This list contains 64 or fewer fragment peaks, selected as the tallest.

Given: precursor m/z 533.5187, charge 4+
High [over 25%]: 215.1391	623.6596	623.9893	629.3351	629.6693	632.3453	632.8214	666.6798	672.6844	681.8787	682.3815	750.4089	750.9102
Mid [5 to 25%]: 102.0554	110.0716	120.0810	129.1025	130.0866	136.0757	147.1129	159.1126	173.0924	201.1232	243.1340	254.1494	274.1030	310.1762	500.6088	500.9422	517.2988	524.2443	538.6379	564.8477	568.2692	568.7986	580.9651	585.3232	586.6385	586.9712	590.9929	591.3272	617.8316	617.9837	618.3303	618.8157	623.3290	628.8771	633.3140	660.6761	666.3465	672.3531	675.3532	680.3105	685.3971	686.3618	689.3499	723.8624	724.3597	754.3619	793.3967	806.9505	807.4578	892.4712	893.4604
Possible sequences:
1. YPRPRDTSFSGLSVEEYK, 60%
Measured neutral mass: 2130.046 Da
Peak labels:
147.1129 → y1
310.1762 → y2
754.3619 → y6
689.3499 → b12^2
129.1025 → y1-H2O
130.0866 → y1-NH3
723.8624 → b13-H2O^2
724.3597 → b13-NH3^2
102.0554 → imm E
120.0810 → imm F
136.0757 → imm Y

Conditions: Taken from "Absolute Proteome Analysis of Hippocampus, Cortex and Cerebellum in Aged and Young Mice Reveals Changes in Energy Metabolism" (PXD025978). The sample analysed here came from Mus musculus. Sample details: strain: C57BL/10J; extract: SDS lysate, MED FASP LysC and trypsin digest. The digest was prepared with trypsin. Tandem mass spectra were obtained on Q Exactive HF by means of HCD fragmentation.